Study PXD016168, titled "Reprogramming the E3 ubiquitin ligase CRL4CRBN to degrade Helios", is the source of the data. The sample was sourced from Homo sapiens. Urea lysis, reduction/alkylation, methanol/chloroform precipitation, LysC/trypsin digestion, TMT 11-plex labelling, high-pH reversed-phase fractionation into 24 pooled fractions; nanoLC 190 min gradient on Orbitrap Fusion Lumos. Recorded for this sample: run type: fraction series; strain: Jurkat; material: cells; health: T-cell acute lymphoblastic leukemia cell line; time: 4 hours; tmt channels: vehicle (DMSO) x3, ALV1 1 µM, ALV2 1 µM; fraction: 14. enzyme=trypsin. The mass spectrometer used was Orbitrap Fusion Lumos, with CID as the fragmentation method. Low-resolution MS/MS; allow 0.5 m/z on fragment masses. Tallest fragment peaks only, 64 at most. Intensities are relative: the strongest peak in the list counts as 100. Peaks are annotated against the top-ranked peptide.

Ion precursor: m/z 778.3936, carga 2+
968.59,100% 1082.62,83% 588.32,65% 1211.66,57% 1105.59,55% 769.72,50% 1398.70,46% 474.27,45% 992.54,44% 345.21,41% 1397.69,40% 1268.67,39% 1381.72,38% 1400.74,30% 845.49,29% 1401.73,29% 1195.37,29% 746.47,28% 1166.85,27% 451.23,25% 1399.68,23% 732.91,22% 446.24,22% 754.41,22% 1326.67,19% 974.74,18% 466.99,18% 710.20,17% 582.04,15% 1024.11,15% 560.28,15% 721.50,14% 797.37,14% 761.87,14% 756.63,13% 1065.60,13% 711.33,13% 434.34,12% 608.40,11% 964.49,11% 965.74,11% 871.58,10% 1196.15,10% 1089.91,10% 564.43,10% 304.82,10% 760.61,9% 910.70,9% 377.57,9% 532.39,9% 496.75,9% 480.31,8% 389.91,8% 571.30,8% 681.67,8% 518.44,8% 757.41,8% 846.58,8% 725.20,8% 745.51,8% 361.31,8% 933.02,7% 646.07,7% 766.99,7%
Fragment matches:
m/z 451.23: y(3) +YLR
m/z 564.43: y(4) +L
m/z 871.58: y(6) +C(+57.02)F
m/z 968.59: y(7) +P
m/z 1082.62: y(8) +N
m/z 1211.66: y(9) +E
m/z 345.21: b(1) +(+229.16)-D
m/z 474.27: b(2) +E
m/z 588.32: b(3) +N
m/z 845.49: b(5) +PC(+57.02)
m/z 992.54: b(6) +F
m/z 1105.59: b(7) +L
m/z 1268.67: b(8) +Y
m/z 1381.72: b(9) +L
m/z 434.34: y(3)-NH3
m/z 1065.60: y(8)-NH3
m/z 571.30: b(3)-NH3
m/z 446.24: a(2)
m/z 560.28: a(3)
m/z 964.49: a(6)
m/z 769.72: prec-H2O 2+
m/z 846.58: b(5) isotope
Match: (+229.16)-DENPC(+57.02)FLYLR (confidence 99%)
Modified residues: a TMT 6/10/11-plex tag on the N-terminus and carbamidomethylation on C5
Molecular formula: C67[13C]4H107N16[15N]O20S
Theoretical neutral mass: 1554.7704 Da
Error: +1.5 ppm
Cleavages seen: 9 of 9
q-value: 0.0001
Species: Homo sapiens